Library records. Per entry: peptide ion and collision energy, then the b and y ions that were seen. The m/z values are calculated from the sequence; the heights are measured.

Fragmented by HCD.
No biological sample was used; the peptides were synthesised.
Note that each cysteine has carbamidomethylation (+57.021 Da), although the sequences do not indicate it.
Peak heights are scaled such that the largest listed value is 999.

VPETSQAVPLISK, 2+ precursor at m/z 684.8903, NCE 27
#1 [147.1128 57] (y1)
#2 [197.1284 88] (b2)
#3 [234.1448 202] (y2)
#4 [326.1711 70] (b3)
#5 [347.2289 63] (y3)
#6 [427.2187 55] (b4)
#7 [460.3130 12] (y4)
#8 [557.3657 440] (y5)
#9 [635.3561 999] (y12++)
#10 [642.3093 14] (b6)
#11 [656.4341 91] (y6)
#12 [713.3464 162] (b7)
#13 [727.4713 128] (y7)
#14 [812.4149 175] (b8)
#15 [855.5298 75] (y8)
#16 [942.5618 146] (y9)
#17 [1022.5517 58] (b10)
#18 [1043.6095 226] (y10)
#19 [1135.6357 18] (b11)
#20 [1172.6521 180] (y11)
#21 [1269.7048 40] (y12)

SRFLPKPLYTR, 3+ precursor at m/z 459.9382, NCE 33
#1 [175.1190 172] (y1)
#2 [244.1404 69] (b2)
#3 [276.1666 44] (y2)
#4 [301.1765 26] (b5++)
#5 [325.1870 280] (y5++)
#6 [391.2088 206] (b3)
#7 [413.7503 40] (b7++)
#8 [439.2299 363] (y3)
#9 [504.2929 758] (b4)
#10 [552.3140 353] (y4)
#11 [601.3456 21] (b5)
#12 [649.3668 999] (y5)
#13 [729.4406 338] (b6)
#14 [777.4617 37] (y6)
#15 [874.5145 24] (y7)

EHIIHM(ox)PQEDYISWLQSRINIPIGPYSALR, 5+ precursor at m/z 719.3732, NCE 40
#1 [175.1190 419] (y1)
#2 [247.1421 22] (b4++)
#3 [267.1088 509] (b2)
#4 [288.2030 77] (y2)
#5 [315.6715 17] (b5++)
#6 [353.6978 268] (y6++)
#7 [359.2401 136] (y3)
#8 [380.1928 450] (b3)
#9 [382.2085 83] (y7++)
#10 [389.1892 30] (b6++)
#11 [446.2722 554] (y4)
#12 [487.2769 63] (y9++)
#13 [493.2769 112] (b4)
#14 [501.7449 80] (b8++)
#15 [566.2662 69] (b9++)
#16 [609.3355 524] (y5)
#17 [623.7797 371] (b10++)
#18 [630.3358 163] (b5)
#19 [705.3113 160] (b11++)
#20 [706.3882 403] (y6)
#21 [761.8534 33] (b12++)
#22 [763.4097 999] (y7)
#23 [777.3712 159] (b6)
#24 [778.9490 26] (y14++)
#25 [805.3694 54] (b13++)
#26 [842.9783 99] (y15++)
#27 [876.4938 219] (y8)
#28 [899.5203 102] (y16++)
#29 [973.5466 260] (y9)

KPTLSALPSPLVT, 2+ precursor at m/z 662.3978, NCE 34
#1 [120.0655 79] (y1)
#2 [219.1339 358] (y2)
#3 [226.1550 92] (b2)
#4 [327.2027 19] (b3)
#5 [332.2180 11] (y3)
#6 [356.2236 38] (b7++)
#7 [404.7500 75] (b8++)
#8 [429.2708 188] (y4)
#9 [440.2867 50] (b4)
#10 [448.2660 108] (b9++)
#11 [496.7924 263] (b10++)
#12 [516.3028 14] (y5)
#13 [527.3188 41] (b5)
#14 [553.3344 82] (b11++)
#15 [598.3559 197] (b6)
#16 [602.8687 6] (b12++)
#17 [613.3555 49] (y6)
#18 [711.4399 999] (b7)
#19 [726.4396 9] (y7)
#20 [808.4927 71] (b8)
#21 [895.5247 638] (b9)
#22 [992.5775 45] (b10)
#23 [1105.6616 576] (b11)
#24 [1204.7300 11] (b12)

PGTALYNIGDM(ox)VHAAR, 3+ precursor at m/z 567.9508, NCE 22
#1 [155.0815 344] (b2)
#2 [175.1190 106] (y1)
#3 [227.6297 63] (y4++)
#4 [256.1292 258] (b3)
#5 [317.1932 141] (y3)
#6 [327.1663 231] (b4)
#7 [350.6816 124] (y6++)
#8 [408.1951 55] (y7++)
#9 [436.7058 266] (y8++)
#10 [440.2504 380] (b5)
#11 [454.2521 161] (y4)
#12 [493.2478 266] (y9++)
#13 [550.2693 999] (y10++)
#14 [603.3137 185] (b6)
#15 [631.8010 950] (y11++)
#16 [688.3430 627] (y12++)
#17 [717.3566 151] (b7)
#18 [723.8616 275] (y13++)
#19 [774.3854 412] (y14++)
#20 [802.8961 418] (y15++)
#21 [830.4407 110] (b8)
#22 [872.4043 247] (y8)

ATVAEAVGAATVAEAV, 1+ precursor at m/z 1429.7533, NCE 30
#1 [472.2402 435] (b5)
#2 [543.2773 999] (b6)
#3 [642.3457 937] (b7)
#4 [699.3672 567] (b8)
#5 [770.4043 920] (b9)
#6 [841.4414 549] (b10)

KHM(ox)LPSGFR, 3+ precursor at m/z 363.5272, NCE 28
#1 [175.1190 569] (y1)
#2 [207.1019 83] (b3++)
#3 [263.6440 109] (b4++)
#4 [266.1612 77] (b2)
#5 [282.1505 598] (y5++)
#6 [312.1703 95] (b5++)
#7 [322.1874 99] (y2)
#8 [379.2088 451] (y3)
#9 [413.1966 355] (b3)
#10 [466.2408 999] (y4)
#11 [480.7396 35] (y8++)
#12 [526.2806 217] (b4)
#13 [563.2936 843] (y5)

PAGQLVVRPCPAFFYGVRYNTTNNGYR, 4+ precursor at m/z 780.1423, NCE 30
#1 [169.0972 626] (b2)
#2 [175.1190 119] (y1)
#3 [226.1186 245] (b3)
#4 [354.1772 344] (b4)
#5 [411.2532 118] (b8++)
#6 [467.2613 120] (b5)
#7 [539.7949 30] (b10++)
#8 [566.3297 79] (b6)
#9 [623.8399 47] (b12++)
#10 [648.3113 30] (y16+++)
#11 [697.3741 43] (b13++)
#12 [707.8447 53] (y12++)
#13 [766.3568 58] (y19+++)
#14 [770.9083 41] (b14++)
#15 [789.3764 146] (y13++)
#16 [818.3904 139] (y20+++)
#17 [851.4133 330] (y21+++)
#18 [862.9106 72] (y14++)
#19 [870.4409 51] (b23+++)
#20 [884.4360 499] (y22+++)
#21 [922.1307 378] (y23+++)
#22 [936.4448 96] (y15++)
#23 [964.8170 159] (y24+++)
#24 [983.8241 999] (y25+++)
#25 [1007.5031 840] (y26+++)
#26 [1020.4897 96] (y17++)
#27 [1149.0315 90] (y19++)

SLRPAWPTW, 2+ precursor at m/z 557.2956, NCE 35
#1 [201.1234 41] (b2)
#2 [205.0972 246] (y1)
#3 [306.1448 196] (y2)
#4 [356.2005 32] (b6++)
#5 [357.2245 285] (b3)
#6 [403.1976 178] (y3)
#7 [404.7269 25] (b7++)
#8 [454.2773 18] (b4)
#9 [455.2507 6] (b8++)
#10 [525.3143 276] (b5)
#11 [589.2769 14] (y4)
#12 [711.3937 999] (b6)
#13 [808.4464 13] (b7)
#14 [909.4941 121] (b8)
#15 [913.4679 20] (y7)